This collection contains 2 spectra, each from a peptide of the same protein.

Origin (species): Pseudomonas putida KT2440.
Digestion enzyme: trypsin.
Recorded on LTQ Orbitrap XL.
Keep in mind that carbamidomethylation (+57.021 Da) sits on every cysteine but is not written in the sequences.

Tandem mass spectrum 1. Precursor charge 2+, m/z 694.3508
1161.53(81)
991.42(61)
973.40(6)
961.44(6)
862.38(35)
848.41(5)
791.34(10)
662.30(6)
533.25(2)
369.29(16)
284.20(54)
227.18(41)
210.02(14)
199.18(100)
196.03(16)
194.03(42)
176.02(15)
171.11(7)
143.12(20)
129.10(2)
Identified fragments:
m/z 533.25: y4
m/z 662.30: y5 +E
m/z 791.34: y6 +E
m/z 862.38: y7 +A
m/z 991.42: y8 +E
m/z 1161.53: y10 +GI
m/z 227.18: b2 +LL
m/z 284.20: b3 +G
m/z 129.10: y1-H2O
m/z 973.40: y8-H2O
m/z 199.18: a2
m/z 143.12: internal LG-CO
m/z 171.11: internal LG
Potential peptides:
1) LLGIEAEEQEEK	secure

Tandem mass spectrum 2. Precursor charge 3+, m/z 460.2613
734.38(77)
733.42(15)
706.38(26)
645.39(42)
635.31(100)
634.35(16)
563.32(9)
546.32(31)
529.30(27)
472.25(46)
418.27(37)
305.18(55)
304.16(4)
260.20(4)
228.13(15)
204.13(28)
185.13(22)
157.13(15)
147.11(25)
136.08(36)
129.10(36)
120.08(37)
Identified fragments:
m/z 147.11: y1 +K
m/z 204.13: y2 +G
m/z 305.18: y3 +T
m/z 418.27: y4 +I
m/z 546.32: y5 +Q
m/z 645.39: y6 +V
m/z 472.25: b4
m/z 635.31: b5 +Y
m/z 734.38: b6 +V
m/z 129.10: y1-H2O
m/z 529.30: y5-NH3
m/z 706.38: a6
m/z 228.13: internal VQ
m/z 136.08: immonium Y
Potential peptides:
1) VRSEYVVQITGK	secure

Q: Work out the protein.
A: Aspartate--tRNA(Asp/Asn) ligase (aspS, Q88NJ4).

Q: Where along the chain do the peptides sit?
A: VRSEYVVQITGK (64-75), LLGIEAEEQEEK (503-514).

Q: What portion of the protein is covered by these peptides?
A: 24 of the 591 residues, or 4%.